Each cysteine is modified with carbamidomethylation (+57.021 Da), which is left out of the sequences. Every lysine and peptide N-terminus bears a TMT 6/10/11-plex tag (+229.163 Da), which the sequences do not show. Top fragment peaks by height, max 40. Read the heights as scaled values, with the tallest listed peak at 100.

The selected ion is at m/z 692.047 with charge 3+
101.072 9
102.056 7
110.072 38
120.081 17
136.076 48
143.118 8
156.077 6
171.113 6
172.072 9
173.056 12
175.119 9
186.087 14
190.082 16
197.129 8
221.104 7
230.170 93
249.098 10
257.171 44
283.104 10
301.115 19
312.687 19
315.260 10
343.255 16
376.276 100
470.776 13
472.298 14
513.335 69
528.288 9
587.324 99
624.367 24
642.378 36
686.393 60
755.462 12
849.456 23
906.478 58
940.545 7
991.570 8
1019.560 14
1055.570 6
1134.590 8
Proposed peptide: IEDVYGLN[+0.9840]GQIEHK 99%
Modified residues: deamidation on N8
Molecular formula: C87[13C]8H150N20[15N]2O29
Theoretical neutral mass: 2073.1148 Da
Intensity explained: 91%
Cleavages seen: 12 of 13
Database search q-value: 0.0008
Protein's organism: Mus musculus
Stretches of unproven order: G9-Q10
Peaks accounted for: 376.276 y1, 513.335 y2, 257.171 y2^2+, 642.378 y3, 755.462 y4, 940.545 y6, 470.776 y6^2+, 1055.570 y7, 528.288 y7^2+, 343.255 b1, 472.298 b2, 587.324 b3, 686.393 b4, 849.456 b5, 906.478 b6, 1019.560 b7, 1134.590 b8, 624.367 y3-18, 312.687 y3-18^2+, 315.260 a1, 991.570 a7, 143.118 int(GL-28), 171.113 int(GL), 173.056 int(N[+0.9840]G), 186.087 int(GQ), 301.115 int(N[+0.9840]GQ), 101.072 imm Q, 102.056 imm E, 110.072 imm H, 136.076 imm Y, 230.170 intact tag

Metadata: The origin of the sample is Mus musculus. Sample conditions: strain: C57BL/6 background; material: tibialis anterior muscle; health: mixed: healthy and Duchenne muscular dystrophy models; multiplexed genotypes: wild type, mdx, mdx52 (3 mice each); fraction: IEF fraction 26. Peptides were produced with trypsin as the protease. Spectra were acquired by HCD fragmentation; the instrument was Q Exactive.